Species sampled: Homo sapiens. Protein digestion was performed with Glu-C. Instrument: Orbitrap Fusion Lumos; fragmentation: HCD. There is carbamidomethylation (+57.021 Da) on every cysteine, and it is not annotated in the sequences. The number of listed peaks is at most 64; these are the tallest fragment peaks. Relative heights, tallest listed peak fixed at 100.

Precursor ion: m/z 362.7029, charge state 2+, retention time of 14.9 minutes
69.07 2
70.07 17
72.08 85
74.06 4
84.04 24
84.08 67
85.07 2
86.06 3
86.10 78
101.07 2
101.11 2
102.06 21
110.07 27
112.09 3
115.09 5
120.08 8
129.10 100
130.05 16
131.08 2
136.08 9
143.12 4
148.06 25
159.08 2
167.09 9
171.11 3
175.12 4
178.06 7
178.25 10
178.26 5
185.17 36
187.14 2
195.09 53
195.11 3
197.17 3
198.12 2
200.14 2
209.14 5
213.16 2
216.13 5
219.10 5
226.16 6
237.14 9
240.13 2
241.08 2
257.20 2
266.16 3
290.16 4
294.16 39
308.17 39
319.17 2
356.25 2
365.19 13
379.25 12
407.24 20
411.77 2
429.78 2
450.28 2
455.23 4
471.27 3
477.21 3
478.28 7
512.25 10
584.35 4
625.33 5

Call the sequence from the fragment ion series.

The precursor, m/z 362.7029 with charge state 2+, has neutral mass 723.391 Da.

y ions, from the C-terminus, starting at water plus a proton (19.018):
y1 148.06: +129.04 = E
y2 219.10: +71.04 = A
y4 455.23: +236.13 = a gap consistent with H + V
y5 512.25: +57.02 = G
y6 625.33: +113.08 = L/I
From the last y ion to the whole peptide (MH+): 99.07 = V

The b-ion series, read from the N-terminus, with a start of 1.007 (one proton):
b2 213.16: +212.15 = a gap consistent with L/I + V
b4 407.24: +194.08 = a gap consistent with G + H
Delta (MH+ - H2O - last b): 299.15 = a gap consistent with L/I + W

Joining the ladders at b 407.24 and y 455.23: 137.06 = H
Joining the ladders at b 407.24 and y 219.10: 99.07 = V

The matched sequence, VIGHVAE, has a theoretical mass of 723.392 Da. The masses do not tell L from I, so that choice is not read from the ladders.

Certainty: very high, 99%
What each peak is:
72.08,imm. V
84.04,imm. E-H2O
86.10,imm. L/I
102.06,imm. E
110.07,imm. H
130.05,y1-H2O
148.06,y1
185.17,a2
213.16,b2
219.10,y2
294.16,GHV internal
308.17,IGH internal
365.19,GHVA internal
379.25,a4
407.24,b4
455.23,y4
512.25,y5
625.33,y6